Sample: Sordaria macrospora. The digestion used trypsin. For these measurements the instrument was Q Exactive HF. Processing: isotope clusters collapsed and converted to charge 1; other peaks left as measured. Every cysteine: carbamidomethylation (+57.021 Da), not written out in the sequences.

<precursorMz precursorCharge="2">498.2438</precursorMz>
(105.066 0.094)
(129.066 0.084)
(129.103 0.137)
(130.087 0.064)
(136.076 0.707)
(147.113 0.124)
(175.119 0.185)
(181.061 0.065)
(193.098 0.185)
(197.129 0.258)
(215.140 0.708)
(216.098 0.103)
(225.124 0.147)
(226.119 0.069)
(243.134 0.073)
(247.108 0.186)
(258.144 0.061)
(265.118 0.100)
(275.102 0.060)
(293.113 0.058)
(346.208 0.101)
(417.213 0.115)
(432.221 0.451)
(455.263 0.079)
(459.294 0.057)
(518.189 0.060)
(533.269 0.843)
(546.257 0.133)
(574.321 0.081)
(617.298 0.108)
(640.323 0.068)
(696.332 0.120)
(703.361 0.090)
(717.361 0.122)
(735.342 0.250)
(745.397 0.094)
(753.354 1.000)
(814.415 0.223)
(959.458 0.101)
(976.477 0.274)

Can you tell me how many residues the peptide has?
9 amino acid residues.

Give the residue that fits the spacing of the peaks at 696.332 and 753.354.
The spacing of 57.022 matches glycine (G), whose residue mass is 57.021.

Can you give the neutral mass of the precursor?
It is 994.473 Da, since (m/z − 1.00728) × 2 gives that value.

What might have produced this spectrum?
EIGYTGAER (confidence 99%)

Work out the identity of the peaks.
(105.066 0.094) [n/a]
(129.066 0.084) [int GA]
(129.103 0.137) [n/a]
(130.087 0.064) [n/a]
(136.076 0.707) [Imm-Y]
(147.113 0.124) [n/a]
(175.119 0.185) [y1]
(181.061 0.065) [n/a]
(193.098 0.185) [n/a]
(197.129 0.258) [n/a]
(215.140 0.708) [a2]
(216.098 0.103) [n/a]
(225.124 0.147) [b2-H2O]
(226.119 0.069) [n/a]
(243.134 0.073) [b2]
(247.108 0.186) [int YT-H2O]
(258.144 0.061) [n/a]
(265.118 0.100) [int YT]
(275.102 0.060) [n/a]
(293.113 0.058) [n/a]
(346.208 0.101) [n/a]
(417.213 0.115) [n/a]
(432.221 0.451) [y4]
(455.263 0.079) [n/a]
(459.294 0.057) [n/a]
(518.189 0.060) [n/a]
(533.269 0.843) [y5]
(546.257 0.133) [b5-H2O]
(574.321 0.081) [n/a]
(617.298 0.108) [n/a]
(640.323 0.068) [n/a]
(696.332 0.120) [y6]
(703.361 0.090) [n/a]
(717.361 0.122) [n/a]
(735.342 0.250) [y7-H2O]
(745.397 0.094) [n/a]
(753.354 1.000) [y7]
(814.415 0.223) [n/a]
(959.458 0.101) [n/a]
(976.477 0.274) [n/a]

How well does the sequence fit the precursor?
The error is +1.1 ppm, given a calculated m/z of 498.2433.

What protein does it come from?
Uncharacterized protein (SMACR_03254, A0A8S8ZY06), residues 162 to 170.